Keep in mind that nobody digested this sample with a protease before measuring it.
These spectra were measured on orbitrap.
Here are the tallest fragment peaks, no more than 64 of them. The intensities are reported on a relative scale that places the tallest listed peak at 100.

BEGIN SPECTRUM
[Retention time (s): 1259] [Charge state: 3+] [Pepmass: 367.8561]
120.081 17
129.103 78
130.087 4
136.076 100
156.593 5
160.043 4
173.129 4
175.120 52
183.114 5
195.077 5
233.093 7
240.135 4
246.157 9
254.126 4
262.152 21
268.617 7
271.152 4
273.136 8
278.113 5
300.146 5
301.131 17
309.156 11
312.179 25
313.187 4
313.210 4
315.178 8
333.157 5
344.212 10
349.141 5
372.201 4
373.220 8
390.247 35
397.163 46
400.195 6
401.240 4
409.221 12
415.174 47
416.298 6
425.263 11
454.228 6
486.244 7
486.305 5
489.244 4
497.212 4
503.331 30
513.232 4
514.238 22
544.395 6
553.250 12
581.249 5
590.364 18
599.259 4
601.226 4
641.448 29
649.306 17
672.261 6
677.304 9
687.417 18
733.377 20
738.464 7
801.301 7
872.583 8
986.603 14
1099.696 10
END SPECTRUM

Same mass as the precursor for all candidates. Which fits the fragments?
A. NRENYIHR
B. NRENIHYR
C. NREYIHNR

Answer: A
Looking at matched b and y ions, we get 8 for A, 4 for B and 3 for C.

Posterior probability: 99%
Explained peaks: imm(Y) 136.08, y2^2 156.59, y1 175.12, b2-NH3 254.13, b2 271.15, y2 312.18, a3 372.20, b3 400.20, y3 425.26, a4 486.24, b4-NH3 497.21, b4 514.24, a5 649.31, b5 677.30